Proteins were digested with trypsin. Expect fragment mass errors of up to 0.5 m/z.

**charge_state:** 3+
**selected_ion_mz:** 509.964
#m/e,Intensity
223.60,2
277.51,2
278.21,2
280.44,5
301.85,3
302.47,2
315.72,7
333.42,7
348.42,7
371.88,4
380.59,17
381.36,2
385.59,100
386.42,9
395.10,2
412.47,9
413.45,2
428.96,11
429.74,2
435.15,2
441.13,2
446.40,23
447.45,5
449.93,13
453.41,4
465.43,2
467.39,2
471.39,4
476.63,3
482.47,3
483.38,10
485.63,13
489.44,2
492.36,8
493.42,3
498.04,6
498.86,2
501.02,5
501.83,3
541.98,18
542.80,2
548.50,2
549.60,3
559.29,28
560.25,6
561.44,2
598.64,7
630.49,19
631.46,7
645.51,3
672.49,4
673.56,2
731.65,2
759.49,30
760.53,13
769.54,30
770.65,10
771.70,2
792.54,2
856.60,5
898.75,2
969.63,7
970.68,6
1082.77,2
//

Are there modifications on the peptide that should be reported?
Nope.

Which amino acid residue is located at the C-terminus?
That is lysine (K).

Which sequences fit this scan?
LGIQAFEPLLIEGK
Confidence in the match: 0.99

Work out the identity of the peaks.
m/z 280.44: y5^2
m/z 380.59: b7^2
m/z 385.59: y7^2
m/z 412.47: b4
m/z 413.45: b4 13C
m/z 428.96: b8^2
m/z 446.40: y4
m/z 447.45: y4 13C
m/z 449.93: y8^2
m/z 483.38: b5
m/z 485.63: b9^2
m/z 541.98: b10^2
m/z 559.29: y5 or y10^2
m/z 598.64: b11^2
m/z 630.49: b6
m/z 631.46: b6 13C
m/z 672.49: y6
m/z 673.56: y6 13C
m/z 759.49: b7
m/z 760.53: b7 13C
m/z 769.54: y7
m/z 770.65: y7 13C
m/z 856.60: b8
m/z 969.63: b9
m/z 1082.77: b10